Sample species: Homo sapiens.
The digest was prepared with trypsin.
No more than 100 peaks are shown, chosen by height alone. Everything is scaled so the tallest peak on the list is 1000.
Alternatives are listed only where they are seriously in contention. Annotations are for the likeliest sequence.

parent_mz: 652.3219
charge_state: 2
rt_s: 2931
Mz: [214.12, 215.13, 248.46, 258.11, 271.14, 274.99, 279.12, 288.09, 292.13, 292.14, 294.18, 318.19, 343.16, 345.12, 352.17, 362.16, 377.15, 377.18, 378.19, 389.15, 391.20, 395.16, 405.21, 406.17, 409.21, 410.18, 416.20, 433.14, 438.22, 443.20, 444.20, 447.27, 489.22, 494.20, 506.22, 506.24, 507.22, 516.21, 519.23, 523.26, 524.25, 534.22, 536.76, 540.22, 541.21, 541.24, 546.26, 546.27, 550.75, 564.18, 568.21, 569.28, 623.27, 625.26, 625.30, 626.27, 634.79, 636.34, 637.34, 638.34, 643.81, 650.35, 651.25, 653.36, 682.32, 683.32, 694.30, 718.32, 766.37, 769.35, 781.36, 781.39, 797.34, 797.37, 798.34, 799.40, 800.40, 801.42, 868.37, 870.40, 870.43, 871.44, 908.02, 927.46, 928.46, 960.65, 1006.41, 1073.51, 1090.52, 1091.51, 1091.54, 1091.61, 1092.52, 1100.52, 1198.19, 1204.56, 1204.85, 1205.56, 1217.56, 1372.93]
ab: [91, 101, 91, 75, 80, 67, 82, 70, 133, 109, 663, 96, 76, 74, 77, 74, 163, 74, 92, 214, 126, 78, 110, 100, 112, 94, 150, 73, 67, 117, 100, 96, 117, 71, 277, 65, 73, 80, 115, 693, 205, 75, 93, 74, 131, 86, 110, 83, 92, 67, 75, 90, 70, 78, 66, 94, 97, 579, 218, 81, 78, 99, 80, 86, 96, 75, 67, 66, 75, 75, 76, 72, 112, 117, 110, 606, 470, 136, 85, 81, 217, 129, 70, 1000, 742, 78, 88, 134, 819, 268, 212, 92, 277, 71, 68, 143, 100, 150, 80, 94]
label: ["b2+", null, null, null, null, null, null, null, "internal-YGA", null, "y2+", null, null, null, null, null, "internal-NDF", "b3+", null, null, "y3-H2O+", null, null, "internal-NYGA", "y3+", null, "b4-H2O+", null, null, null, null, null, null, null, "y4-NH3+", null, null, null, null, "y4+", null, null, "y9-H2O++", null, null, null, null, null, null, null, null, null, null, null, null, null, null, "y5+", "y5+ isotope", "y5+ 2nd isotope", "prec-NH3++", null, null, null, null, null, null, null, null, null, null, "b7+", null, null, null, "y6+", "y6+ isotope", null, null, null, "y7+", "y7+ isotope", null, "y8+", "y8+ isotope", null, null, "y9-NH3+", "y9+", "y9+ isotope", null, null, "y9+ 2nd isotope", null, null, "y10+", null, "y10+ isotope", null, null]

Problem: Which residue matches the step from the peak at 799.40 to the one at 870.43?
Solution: The spacing comes out at 71.03. That corresponds to alanine (A), residue mass 71.04.

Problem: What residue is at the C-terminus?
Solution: Lysine, symbol K.

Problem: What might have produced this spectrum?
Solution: VNYGAYINDFK, very high, 99%

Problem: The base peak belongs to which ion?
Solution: The signal at m/z 927.46 corresponds to y8+, namely the last 8 residues (GAYINDFK), charge 1+.

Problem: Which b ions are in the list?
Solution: b2, b3 and b7.

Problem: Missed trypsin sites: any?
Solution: There are none.

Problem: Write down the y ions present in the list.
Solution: y2, y3, y4, y5, y6, y7, y8, y9 and y10.